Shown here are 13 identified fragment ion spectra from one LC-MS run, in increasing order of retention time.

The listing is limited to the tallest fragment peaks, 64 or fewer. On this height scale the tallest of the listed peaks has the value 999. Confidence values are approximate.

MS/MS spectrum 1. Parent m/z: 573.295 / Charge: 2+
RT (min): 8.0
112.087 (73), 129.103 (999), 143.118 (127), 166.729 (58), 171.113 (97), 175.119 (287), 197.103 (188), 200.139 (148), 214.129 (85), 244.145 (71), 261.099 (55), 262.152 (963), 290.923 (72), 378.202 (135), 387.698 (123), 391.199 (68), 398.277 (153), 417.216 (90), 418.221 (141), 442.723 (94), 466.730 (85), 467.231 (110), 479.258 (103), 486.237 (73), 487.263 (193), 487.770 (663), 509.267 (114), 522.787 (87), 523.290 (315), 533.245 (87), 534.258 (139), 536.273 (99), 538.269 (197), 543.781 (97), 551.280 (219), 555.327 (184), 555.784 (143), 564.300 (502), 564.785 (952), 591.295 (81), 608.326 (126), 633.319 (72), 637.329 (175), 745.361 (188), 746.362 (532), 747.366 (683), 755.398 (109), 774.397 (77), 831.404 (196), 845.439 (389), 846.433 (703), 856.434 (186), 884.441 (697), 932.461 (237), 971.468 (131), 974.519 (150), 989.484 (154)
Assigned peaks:
- 175.12: y1
- 262.15: y2
- 391.20: y3
- 538.27: y4
- 637.33: y5
- 774.40: y6
- 387.70: y6^2
- 831.40: y7
- 932.46: y8
- 466.73: y8^2
- 214.13: b2
- 509.27: b5
- 608.33: b6
- 755.40: b7
- 378.20: b7^2
- 884.44: b8
- 442.72: b8^2
- 971.47: b9
- 486.24: b9^2
- 244.15: y2-18
- 536.27: y9-17^2
- 197.10: b2-17
- 591.30: b6-17
- 564.30: parent-18^2
- 564.79: parent-17^2
- 112.09: immonium R-17
Leading candidate: GRTGHVFESR (99%)
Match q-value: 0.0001
Source protein: REP element-mobilizing transposase RayT (SAMN02745219_02717, A0A1M6JWP0)

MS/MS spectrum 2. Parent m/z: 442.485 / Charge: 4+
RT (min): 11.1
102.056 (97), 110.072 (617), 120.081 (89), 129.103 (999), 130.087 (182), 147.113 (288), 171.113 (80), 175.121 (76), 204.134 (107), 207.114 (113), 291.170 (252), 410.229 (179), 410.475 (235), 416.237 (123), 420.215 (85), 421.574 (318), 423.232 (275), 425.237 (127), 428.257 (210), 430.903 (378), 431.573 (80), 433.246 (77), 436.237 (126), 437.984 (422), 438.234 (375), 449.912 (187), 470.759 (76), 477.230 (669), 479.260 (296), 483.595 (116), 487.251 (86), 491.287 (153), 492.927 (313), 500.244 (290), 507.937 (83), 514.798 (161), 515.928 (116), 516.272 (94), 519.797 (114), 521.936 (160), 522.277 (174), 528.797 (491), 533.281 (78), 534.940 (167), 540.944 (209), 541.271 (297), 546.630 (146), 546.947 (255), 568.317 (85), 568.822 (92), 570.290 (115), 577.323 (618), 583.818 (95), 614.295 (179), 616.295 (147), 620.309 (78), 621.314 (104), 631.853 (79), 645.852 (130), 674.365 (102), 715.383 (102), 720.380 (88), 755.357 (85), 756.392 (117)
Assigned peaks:
- 147.11: y1
- 204.13: y2
- 291.17: y3
- 420.22: y4
- 477.23: y5
- 614.30: y6
- 583.82: y11^2
- 423.23: y12^3
- 546.63: y15^3
- 410.23: y15^4
- 500.24: b4
- 479.26: b8^2
- 528.80: b9^2
- 577.32: b10^2
- 645.85: b11^2
- 430.90: b11^3
- 674.37: b12^2
- 449.91: b12^3
- 492.93: b13^3
- 521.94: b14^3
- 540.94: b15^3
- 129.10: y1-18
- 130.09: y1-17
- 519.80: b9-18^2
- 568.32: b10-18^2
- 102.06: a1
- 437.98: parent-18^4
- 438.23: parent-17^4
- 110.07: immonium H
- 568.82: b10-18^2+i
Leading candidate: EVRDTSLRVPHGESGK (99%)
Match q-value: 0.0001
Source protein: DNA-directed RNA polymerase subunit beta (rpoB, A0A1M6LZP6)

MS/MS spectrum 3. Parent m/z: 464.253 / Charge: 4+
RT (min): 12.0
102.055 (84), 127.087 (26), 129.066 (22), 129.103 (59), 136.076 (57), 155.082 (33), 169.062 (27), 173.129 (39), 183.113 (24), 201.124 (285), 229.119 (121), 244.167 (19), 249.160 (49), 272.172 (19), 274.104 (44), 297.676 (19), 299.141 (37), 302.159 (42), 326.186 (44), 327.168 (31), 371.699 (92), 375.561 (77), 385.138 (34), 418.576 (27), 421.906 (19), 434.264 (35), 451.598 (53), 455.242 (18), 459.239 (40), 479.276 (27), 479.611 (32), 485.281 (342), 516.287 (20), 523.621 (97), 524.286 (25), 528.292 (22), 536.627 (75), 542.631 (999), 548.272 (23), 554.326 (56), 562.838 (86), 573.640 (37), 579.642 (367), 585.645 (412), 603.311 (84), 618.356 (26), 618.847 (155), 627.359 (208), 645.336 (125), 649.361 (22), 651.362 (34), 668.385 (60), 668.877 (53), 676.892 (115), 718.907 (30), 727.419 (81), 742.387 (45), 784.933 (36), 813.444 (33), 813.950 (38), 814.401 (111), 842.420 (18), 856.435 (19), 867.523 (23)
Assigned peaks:
- 272.17: y2
- 867.52: y8
- 434.26: y8^2
- 562.84: y10^2
- 375.56: y10^3
- 627.36: y11^2
- 418.58: y11^3
- 676.89: y12^2
- 451.60: y12^3
- 727.42: y13^2
- 485.28: y13^3
- 784.93: y14^2
- 523.62: y14^3
- 813.44: y15^2
- 542.63: y15^3
- 585.65: y16^3
- 229.12: b2
- 554.33: y10-17^2
- 618.36: y11-18^2
- 618.85: y11-17^2
- 668.39: y12-17^2
- 718.91: y13-17^2
- 201.12: a2
- 129.07: internal-AG
- 274.10: internal-GDT
- 102.06: immonium E
- 813.95: y15^2+i
Leading candidate: VEGDTVETRPIAGTRPR (99%)
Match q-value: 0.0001
Source protein: Anthranilate synthase component 1 (SAMN02745219_02008, A0A1M6HGA7)

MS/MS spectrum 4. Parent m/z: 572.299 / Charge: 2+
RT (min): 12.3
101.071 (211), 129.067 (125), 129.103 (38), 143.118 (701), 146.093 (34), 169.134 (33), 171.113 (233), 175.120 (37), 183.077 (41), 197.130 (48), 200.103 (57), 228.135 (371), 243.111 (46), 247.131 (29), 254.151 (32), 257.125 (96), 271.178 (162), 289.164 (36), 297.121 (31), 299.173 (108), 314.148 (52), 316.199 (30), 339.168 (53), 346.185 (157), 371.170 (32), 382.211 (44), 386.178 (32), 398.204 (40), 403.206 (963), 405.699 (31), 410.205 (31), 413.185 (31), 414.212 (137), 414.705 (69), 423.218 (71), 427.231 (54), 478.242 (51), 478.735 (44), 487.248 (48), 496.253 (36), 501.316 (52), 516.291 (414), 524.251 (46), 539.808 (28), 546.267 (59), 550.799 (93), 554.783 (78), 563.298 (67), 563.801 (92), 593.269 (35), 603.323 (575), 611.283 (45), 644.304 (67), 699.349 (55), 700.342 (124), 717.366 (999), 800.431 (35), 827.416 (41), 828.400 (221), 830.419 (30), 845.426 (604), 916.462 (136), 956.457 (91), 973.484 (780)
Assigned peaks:
- 175.12: y1
- 289.16: y3
- 346.19: y4
- 403.21: y5
- 516.29: y6
- 603.32: y7
- 717.37: y8
- 845.43: y9
- 423.22: y9^2
- 916.46: y10
- 973.48: y11
- 487.25: y11^2
- 171.11: b2
- 228.14: b3
- 299.17: b4
- 427.23: b5
- 386.18: y5-17
- 699.35: y8-18
- 700.34: y8-17
- 827.42: y9-18
- 828.40: y9-17
- 414.21: y9-18^2
- 414.71: y9-17^2
- 956.46: y11-17
- 478.24: y11-18^2
- 478.74: y11-17^2
- 410.21: b5-17
- 524.25: b6-17
- 611.28: b7-17
- 143.12: a2
- 271.18: a4
- 563.30: parent-18^2
- 129.07: internal-GA
- 200.10: internal-AQ
- 243.11: internal-QN
- 257.13: internal-GAQ
- 314.15: internal-AQN
- 371.17: internal-GAQN
- 101.07: immonium Q
- 563.80: parent-18^2+i
Leading candidate: GIGAQNSIGGGGR (99%)
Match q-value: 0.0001
Source protein: Histidine--tRNA ligase (hisS, A0A1M6IEE6)

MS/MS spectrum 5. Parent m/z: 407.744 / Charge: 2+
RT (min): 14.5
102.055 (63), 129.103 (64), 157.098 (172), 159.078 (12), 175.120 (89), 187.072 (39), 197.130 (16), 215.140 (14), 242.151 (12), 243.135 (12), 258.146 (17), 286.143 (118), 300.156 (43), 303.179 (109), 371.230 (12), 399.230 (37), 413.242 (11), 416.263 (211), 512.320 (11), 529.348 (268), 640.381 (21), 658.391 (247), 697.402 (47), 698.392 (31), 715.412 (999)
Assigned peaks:
- 175.12: y1
- 303.18: y2
- 416.26: y3
- 529.35: y4
- 658.39: y5
- 715.41: y6
- 157.10: b2
- 286.14: b3
- 399.23: b4
- 512.32: y4-17
- 640.38: y5-18
- 697.40: y6-18
- 698.39: y6-17
- 129.10: a2
- 258.15: a3
- 371.23: a4
- 159.08: internal-GE-28
- 187.07: internal-GE
- 215.14: internal-EL-28
- 242.15: internal-IQ
- 243.14: internal-EL
- 300.16: internal-GEL
- 413.24: internal-GELI
- 102.06: immonium E
Leading candidate: VGELIQR (99%)
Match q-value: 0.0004
Source protein: Dissimilatory sulfite reductase alpha subunit (SAMN02745219_00872, A0A1M6D9M2)

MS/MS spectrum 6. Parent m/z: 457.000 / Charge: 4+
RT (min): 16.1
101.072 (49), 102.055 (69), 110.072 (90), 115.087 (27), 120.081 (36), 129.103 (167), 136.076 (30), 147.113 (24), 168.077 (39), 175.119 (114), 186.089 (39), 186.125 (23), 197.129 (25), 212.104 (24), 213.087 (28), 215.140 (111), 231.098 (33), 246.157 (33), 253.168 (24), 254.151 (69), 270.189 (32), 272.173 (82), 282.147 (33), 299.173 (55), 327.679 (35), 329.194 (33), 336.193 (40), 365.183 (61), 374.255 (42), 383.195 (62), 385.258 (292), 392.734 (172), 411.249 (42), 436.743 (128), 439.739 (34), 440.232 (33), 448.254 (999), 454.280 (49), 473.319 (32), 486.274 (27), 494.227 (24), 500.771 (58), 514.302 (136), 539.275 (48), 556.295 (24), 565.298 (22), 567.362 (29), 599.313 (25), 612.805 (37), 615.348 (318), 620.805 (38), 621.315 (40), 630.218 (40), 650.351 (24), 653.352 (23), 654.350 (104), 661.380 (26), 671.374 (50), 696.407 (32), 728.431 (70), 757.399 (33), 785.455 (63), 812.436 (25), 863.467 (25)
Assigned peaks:
- 175.12: y1
- 246.16: y2
- 374.26: y3
- 473.32: y4
- 863.47: y7
- 500.77: y8^2
- 565.30: y9^2
- 270.19: b2
- 454.28: b4
- 567.36: b5
- 696.41: b6
- 539.28: b9^2
- 612.81: b10^2
- 556.30: y9-18^2
- 620.81: y10-18^2
- 253.17: b2-17
- 101.07: immonium Q
- 102.06: immonium E
- 110.07: immonium H
- 120.08: immonium F
Leading candidate: LRPSIEEHDFQVKAR (99%)
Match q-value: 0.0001
Source protein: Translation initiation factor IF-3 (infC, A0A1M6F777)

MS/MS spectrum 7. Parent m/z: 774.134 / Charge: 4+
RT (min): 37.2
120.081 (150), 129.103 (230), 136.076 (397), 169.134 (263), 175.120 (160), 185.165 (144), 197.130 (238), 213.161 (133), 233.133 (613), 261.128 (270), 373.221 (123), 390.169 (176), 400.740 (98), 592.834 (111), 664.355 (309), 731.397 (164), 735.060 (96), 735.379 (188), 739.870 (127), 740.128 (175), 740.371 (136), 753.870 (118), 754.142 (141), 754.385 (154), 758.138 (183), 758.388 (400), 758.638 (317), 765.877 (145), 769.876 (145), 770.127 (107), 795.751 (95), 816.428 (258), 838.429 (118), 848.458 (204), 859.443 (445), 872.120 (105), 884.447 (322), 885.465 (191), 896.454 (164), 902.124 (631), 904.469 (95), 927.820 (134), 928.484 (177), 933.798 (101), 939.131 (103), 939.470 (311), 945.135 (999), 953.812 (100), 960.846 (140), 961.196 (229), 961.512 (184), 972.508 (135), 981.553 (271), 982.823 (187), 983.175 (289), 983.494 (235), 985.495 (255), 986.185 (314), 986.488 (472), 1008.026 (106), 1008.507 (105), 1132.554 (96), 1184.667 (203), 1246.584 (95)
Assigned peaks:
- 175.12: y1
- 400.74: y7^2
- 816.43: y21^3
- 859.44: y22^3
- 902.12: y23^3
- 945.14: y24^3
- 982.82: y25^3
- 261.13: b2
- 390.17: b3
- 197.13: b2-64
- 233.13: a2
- 758.14: parent-64^4
- 769.88: parent-17^4
- 136.08: immonium Y
- 758.39: parent-64^4+i
- 758.64: parent-64^4+2i
- 770.13: parent-17^4+i
Leading candidate: M(+15.99)LEQEMNNRYGAEEIQVLEGLEAVRR (90%)
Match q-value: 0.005
Source protein: DNA gyrase subunit B (gyrB, A0A1M6D121)

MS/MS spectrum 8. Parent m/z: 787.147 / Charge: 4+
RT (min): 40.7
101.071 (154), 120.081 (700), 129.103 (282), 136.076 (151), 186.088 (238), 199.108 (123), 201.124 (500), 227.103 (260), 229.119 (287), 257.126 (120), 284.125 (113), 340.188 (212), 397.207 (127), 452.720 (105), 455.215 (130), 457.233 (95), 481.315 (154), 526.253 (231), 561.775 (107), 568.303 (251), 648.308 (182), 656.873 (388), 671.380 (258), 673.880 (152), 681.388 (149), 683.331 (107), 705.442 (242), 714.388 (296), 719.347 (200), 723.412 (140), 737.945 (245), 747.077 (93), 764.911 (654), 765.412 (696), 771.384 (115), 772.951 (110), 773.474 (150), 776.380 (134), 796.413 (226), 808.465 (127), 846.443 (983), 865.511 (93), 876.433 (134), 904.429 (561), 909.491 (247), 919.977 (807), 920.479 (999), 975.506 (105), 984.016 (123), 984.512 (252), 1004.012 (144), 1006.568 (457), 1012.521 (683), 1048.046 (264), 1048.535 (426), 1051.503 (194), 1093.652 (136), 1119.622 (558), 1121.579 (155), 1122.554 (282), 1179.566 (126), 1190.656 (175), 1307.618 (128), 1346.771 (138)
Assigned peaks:
- 656.87: y12^2
- 714.39: y13^2
- 764.91: y14^2
- 846.44: y15^2
- 919.98: y16^2
- 984.02: y17^2
- 1012.52: y18^2
- 1048.05: y19^2
- 1121.58: y20^2
- 876.43: y24^3
- 648.31: b6
- 719.35: b7
- 776.38: b8
- 904.43: b9
- 452.72: b9^2
- 1051.50: b10
- 526.25: b10^2
- 1122.55: b11
- 561.78: b11^2
- 1179.57: b12
- 1307.62: b13
- 975.51: y17-17^2
- 1004.01: y18-17^2
- 186.09: internal-GQ
- 257.13: internal-AGQ
- 101.07: immonium Q
- 120.08: immonium F
- 136.08: immonium Y
- 765.41: y14^2+i
- 920.48: y16^2+i
- 984.51: y17^2+i
Leading candidate: GRFTGEAGQFAGQFYTDANEGIIAELRAR (90%)
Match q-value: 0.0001
Source protein: Isoleucine--tRNA ligase (ileS, A0A1M6CHS0)

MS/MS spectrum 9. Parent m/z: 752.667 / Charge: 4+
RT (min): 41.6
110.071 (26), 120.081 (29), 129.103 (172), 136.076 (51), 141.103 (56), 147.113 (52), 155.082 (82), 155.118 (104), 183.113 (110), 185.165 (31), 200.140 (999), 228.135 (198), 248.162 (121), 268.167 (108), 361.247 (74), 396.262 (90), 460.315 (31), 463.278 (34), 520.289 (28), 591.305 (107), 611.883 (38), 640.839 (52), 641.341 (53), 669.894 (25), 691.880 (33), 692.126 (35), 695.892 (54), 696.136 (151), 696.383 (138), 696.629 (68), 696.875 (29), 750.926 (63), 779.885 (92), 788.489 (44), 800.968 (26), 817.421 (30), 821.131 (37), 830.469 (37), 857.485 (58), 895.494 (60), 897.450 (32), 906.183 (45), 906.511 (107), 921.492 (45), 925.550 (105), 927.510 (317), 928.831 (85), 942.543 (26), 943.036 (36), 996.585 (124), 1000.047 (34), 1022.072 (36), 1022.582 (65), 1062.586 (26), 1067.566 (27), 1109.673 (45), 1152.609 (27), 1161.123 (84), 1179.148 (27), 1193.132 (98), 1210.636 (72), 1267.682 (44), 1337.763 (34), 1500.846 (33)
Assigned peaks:
- 147.11: y1
- 248.16: y2
- 361.25: y3
- 460.32: y4
- 788.49: y7
- 925.55: y8
- 463.28: y8^2
- 996.59: y9
- 1109.67: y10
- 611.88: y11^2
- 1500.85: y13
- 750.93: y13^2
- 857.49: y15^2
- 942.54: y17^2
- 1000.05: y18^2
- 1193.13: y22^2
- 927.51: y26^3
- 228.14: b2
- 591.31: b12^2
- 129.10: y1-18
- 921.49: b9-17
- 200.14: a2
- 155.08: internal-PG
- 268.17: internal-IPG
- 396.26: internal-PGIK
- 110.07: immonium H
- 136.08: immonium Y
- 943.04: y17^2+i
Leading candidate: NIPGIKPMSADGLNVYDLLAHNTLVITK (99%)
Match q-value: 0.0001
Source protein: Large ribosomal subunit protein uL4 (rplD, A0A1M6G7V7)

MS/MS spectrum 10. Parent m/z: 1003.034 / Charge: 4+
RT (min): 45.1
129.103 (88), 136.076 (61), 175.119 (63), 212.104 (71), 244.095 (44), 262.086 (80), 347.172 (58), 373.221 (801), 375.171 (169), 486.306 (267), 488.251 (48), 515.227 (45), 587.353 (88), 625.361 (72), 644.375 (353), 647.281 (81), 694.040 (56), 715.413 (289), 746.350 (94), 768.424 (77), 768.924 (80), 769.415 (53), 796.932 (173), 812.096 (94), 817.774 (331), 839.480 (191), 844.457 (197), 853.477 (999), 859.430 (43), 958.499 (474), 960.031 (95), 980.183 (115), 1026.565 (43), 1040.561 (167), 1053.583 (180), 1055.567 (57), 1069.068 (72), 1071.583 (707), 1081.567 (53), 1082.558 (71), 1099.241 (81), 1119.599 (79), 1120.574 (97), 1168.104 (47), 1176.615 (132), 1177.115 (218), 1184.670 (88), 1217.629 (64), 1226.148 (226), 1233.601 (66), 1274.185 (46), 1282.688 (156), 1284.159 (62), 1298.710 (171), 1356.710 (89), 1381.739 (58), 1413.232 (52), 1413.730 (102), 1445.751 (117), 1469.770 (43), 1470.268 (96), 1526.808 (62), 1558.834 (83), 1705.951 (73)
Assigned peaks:
- 175.12: y1
- 373.22: y3
- 486.31: y4
- 587.35: y5
- 644.38: y6
- 715.41: y7
- 844.46: y8
- 958.50: y9
- 1071.58: y10
- 1469.77: b27^2
- 980.18: b27^3
- 1413.73: y13-18
- 1526.81: y14-18
- 212.10: internal-PN
- 244.10: internal-NE
- 262.09: internal-M(+15.99)N
- 375.17: internal-PNY
- 488.25: internal-LPNY
- 647.28: internal-PNYGTN
- 136.08: immonium Y
- 1470.27: b27^2+i
Leading candidate: KFADILKNHPVTGQGLPNYGTNVLM(+15.99)NVINEAGTLPTR (90%)
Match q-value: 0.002
Source protein: Aldehyde ferredoxin oxidoreductase (GFC01_00320, A0A6N7IN37)

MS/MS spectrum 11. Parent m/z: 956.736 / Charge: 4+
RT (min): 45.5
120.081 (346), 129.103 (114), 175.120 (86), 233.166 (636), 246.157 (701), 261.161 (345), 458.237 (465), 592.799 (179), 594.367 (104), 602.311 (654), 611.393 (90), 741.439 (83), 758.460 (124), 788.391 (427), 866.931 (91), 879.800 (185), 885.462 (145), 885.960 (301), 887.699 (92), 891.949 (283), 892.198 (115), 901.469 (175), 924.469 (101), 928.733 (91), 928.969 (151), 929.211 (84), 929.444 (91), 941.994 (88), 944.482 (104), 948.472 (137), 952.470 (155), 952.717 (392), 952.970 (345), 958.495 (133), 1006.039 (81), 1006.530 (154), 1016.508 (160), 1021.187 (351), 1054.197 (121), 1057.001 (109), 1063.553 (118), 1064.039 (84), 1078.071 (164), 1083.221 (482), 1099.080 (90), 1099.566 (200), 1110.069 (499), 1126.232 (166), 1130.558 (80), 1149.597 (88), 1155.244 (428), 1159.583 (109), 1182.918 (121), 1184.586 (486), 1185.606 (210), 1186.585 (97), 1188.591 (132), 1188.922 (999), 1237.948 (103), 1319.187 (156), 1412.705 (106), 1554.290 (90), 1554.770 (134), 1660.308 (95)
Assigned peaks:
- 175.12: y1
- 246.16: y2
- 458.24: y4
- 885.46: y16^2
- 941.99: y17^2
- 1006.04: y18^2
- 1063.55: y19^2
- 1099.08: y20^2
- 1188.59: y33^3
- 261.16: b2
- 1155.24: b32^3
- 233.17: a2
- 952.47: parent-17^4
- 120.08: immonium F
- 885.96: y16^2+i
- 952.72: parent-17^4+i
- 952.97: parent-17^4+2i
Leading candidate: LFTSESVTEGHPDKVADQISDAILDEIIARDPDAR (90%)
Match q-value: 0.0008
Source protein: S-adenosylmethionine synthase (metK, A0A1M6I210)

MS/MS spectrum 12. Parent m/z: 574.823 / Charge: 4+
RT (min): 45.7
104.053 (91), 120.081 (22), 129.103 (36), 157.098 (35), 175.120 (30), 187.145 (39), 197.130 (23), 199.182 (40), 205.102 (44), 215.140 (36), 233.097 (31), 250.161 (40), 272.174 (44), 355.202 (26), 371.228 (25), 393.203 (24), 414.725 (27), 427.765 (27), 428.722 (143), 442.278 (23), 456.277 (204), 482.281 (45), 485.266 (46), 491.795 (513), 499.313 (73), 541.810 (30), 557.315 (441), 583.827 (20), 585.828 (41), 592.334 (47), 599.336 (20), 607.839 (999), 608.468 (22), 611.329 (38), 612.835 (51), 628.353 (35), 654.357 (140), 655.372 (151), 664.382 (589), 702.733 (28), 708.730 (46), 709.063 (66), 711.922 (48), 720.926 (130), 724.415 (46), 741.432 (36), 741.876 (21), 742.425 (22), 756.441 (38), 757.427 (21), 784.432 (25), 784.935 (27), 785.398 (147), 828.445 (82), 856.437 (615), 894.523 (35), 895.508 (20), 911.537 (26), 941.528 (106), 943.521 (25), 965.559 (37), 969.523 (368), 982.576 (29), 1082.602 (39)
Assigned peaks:
- 175.12: y1
- 272.17: y2
- 499.31: y4
- 250.16: y4^2
- 628.35: y5
- 741.43: y6
- 371.23: y6^2
- 427.77: y7^2
- 911.54: y8
- 456.28: y8^2
- 982.58: y9
- 491.80: y9^2
- 557.32: y10^2
- 607.84: y11^2
- 664.38: y12^2
- 720.93: y13^2
- 756.44: y14^2
- 708.73: y19^3
- 742.43: y20^3
- 442.28: b4
- 654.36: b6
- 785.40: b7
- 393.20: b7^2
- 856.44: b8
- 428.72: b8^2
- 969.52: b9
- 485.27: b9^2
- 1082.60: b10
- 541.81: b10^2
- 592.33: b11^2
- 482.28: y4-17
- 611.33: y5-17
- 724.42: y6-17
- 894.52: y8-17
- 965.56: y9-17
- 655.37: y12-18^2
- 711.92: y13-18^2
- 828.45: a8
- 941.53: a9
- 187.15: internal-TL-28
- 197.13: internal-TL-18
- 205.10: internal-TM-28
- 215.14: internal-TL
- 233.10: internal-TM
- 104.05: immonium M
- 709.06: y19^3+i
Leading candidate: ATLRPDMAILTMAGLLEARPR (99%)
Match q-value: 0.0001
Source protein: CBS domain-containing protein (SAMN02745219_00019, A0A1M6A5Q1)

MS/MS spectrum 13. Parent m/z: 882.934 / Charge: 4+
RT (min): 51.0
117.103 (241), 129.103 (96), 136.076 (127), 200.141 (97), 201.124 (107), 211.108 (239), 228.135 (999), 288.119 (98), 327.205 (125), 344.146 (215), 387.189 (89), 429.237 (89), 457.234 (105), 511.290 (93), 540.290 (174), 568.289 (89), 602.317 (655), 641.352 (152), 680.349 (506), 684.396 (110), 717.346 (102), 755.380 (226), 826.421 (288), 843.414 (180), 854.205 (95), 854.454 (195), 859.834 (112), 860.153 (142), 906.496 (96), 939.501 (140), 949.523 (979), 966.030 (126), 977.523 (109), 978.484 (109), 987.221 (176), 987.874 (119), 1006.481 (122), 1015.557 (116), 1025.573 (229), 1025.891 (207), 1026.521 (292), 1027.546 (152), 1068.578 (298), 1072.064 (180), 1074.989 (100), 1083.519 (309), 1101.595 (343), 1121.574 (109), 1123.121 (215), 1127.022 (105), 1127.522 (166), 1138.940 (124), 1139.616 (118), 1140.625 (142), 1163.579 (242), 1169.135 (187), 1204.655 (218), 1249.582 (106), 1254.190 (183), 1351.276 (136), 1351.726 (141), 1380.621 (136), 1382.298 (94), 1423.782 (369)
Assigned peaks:
- 680.35: y6
- 843.41: y7
- 1006.48: y8
- 1249.58: y10
- 1380.62: y11
- 1083.52: y18^2
- 1127.02: y19^2
- 288.12: b3
- 387.19: b4
- 977.52: b9
- 1163.58: b11
- 1074.99: y18-17^2
- 949.52: a9
- 136.08: immonium Y
- 1127.52: y19^2+i
Leading candidate: TGEVMKFLAGEISPNTFVNIMDQYYPAHEAR (90%)
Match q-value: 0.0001
Source protein: Putative pyruvate formate lyase activating enzyme (SAMN02745219_02347, A0A1M6IJB3)

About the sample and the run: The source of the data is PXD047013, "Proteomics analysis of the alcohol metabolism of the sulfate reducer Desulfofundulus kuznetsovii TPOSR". Organism: Desulfofundulus sp. TPOSR. Experimental condition: strain: TPOSR (DSM 110707); genome: GCF_011393055.1; material: cells; treatment: lactate (20 mM) as electron donor; time: mid-exponential phase. Protease: trypsin. Peptides were fragmented with HCD and the spectra were recorded on Orbitrap Exploris 480.